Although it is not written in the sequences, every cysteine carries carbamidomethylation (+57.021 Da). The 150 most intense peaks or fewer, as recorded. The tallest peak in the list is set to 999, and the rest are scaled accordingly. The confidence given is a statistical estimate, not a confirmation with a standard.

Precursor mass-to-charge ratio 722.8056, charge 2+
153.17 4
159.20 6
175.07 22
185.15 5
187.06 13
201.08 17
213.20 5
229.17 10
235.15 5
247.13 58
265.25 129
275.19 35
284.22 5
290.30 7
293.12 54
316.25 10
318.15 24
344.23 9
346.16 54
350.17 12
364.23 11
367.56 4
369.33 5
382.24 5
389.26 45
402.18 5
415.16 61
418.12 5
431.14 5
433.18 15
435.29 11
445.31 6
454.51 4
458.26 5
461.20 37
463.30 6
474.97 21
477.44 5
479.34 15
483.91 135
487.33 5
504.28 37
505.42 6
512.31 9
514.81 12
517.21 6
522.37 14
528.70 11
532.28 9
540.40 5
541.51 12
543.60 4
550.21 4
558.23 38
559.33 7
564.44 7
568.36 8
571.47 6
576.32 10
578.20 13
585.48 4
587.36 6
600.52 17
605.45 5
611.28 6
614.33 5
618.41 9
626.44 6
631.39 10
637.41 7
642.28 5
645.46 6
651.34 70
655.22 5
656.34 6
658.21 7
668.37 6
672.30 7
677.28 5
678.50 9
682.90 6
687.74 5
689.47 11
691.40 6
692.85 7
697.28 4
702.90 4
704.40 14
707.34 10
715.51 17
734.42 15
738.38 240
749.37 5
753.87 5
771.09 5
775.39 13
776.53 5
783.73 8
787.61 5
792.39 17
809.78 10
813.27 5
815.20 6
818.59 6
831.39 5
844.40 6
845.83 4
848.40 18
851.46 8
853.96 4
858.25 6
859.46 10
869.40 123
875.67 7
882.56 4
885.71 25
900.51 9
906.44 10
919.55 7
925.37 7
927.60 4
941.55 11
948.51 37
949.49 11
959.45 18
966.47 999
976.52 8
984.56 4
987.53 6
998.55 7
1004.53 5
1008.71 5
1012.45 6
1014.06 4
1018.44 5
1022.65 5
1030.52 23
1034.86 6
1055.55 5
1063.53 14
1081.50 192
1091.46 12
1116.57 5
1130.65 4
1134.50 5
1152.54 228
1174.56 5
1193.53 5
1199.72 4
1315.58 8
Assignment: EYADPMSFDVDR
Certainty: 99%
Next best: n/a
Chemical formula: C62H89N15O23S; Calculated monoisotopic mass: 1443.5976 Da; Precursor error: -0.7 ppm; Intensity explained: 69%; Bonds covered: 9 of 11; Residues whose order the peaks leave open: E1-Y2, V10-D11
Interpreted peaks: y1 175.07 | a2 265.25 | b2-H2O 275.19 | b2 293.12 | b3-H2O 346.16 | y3 389.26 | b4-H2O 461.20 | y8-H2O 2+ 474.97 | y8 2+ 483.91 | y4 504.28 | y4 iso1 505.42 | b5-H2O 558.23 | b5-H2O iso1 559.33 | y5 651.34 | y6 738.38 | y7 869.40 | y8-H2O 948.51 | y8-H2O iso1 949.49 | y8 966.47 | y9 1081.50 | y10 1152.54

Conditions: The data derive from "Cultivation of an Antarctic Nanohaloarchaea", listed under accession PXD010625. Sample conditions: run type: fraction series; organism: Candidatus Nanohaloarchaeum antarcticus with Halorubrum lacusprofundi (enrichment co-culture); material: cells (whole cell protein extract); extract: SDS-PAGE gel slice, in-gel trypsin digest; fraction: gel slice 95-175 kDa. Proteolysis: trypsin. Acquisition was done on Orbitrap Fusion Lumos. Fragment masses are of low resolution, good to about 0.5 m/z.